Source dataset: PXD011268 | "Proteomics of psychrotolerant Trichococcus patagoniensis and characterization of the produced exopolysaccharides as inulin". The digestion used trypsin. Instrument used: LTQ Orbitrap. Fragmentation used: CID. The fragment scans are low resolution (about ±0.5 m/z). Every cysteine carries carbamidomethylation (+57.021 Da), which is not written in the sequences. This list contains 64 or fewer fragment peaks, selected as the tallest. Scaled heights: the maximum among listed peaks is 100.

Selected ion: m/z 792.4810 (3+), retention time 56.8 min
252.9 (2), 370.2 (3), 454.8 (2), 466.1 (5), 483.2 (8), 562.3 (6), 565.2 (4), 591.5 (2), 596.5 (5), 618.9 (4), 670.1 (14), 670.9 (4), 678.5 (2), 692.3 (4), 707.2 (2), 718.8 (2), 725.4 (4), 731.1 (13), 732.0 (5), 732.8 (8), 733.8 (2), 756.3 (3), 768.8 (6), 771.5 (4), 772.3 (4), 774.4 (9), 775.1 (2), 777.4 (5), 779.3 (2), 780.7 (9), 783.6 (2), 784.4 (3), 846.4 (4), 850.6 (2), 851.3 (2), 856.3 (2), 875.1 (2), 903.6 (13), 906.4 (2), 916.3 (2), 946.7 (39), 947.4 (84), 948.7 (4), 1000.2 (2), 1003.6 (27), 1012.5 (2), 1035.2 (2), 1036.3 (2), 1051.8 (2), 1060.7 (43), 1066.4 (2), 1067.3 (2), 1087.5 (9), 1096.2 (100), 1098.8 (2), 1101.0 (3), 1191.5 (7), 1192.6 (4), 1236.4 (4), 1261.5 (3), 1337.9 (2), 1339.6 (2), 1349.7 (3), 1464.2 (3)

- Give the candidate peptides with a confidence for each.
  ALANISDDILLLSPVILEPIKK [near certain, 99%]

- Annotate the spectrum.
  b4 370.2, b5 483.2, y11++ 618.9, y20+++ 731.1, y16++ 903.6, y17++ 947.4, y18++ 1003.6, y19++ 1060.7, y20-H2O++ or y20-NH3++ 1087.5, y20++ 1096.2, b13 1339.6

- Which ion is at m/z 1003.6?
  The peak at m/z 1003.6 is assigned to y18++, which represents the last 18 residues (ISDDILLLSPVILEPIKK), charge 2+.

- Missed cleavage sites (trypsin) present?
  missed=1; after K21.

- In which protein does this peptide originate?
  Uncharacterized protein (UPF0371 family) (C8U37_1271, A0A2T5I9Z1), residues 399 to 420.

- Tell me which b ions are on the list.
  b4, b5 and b13.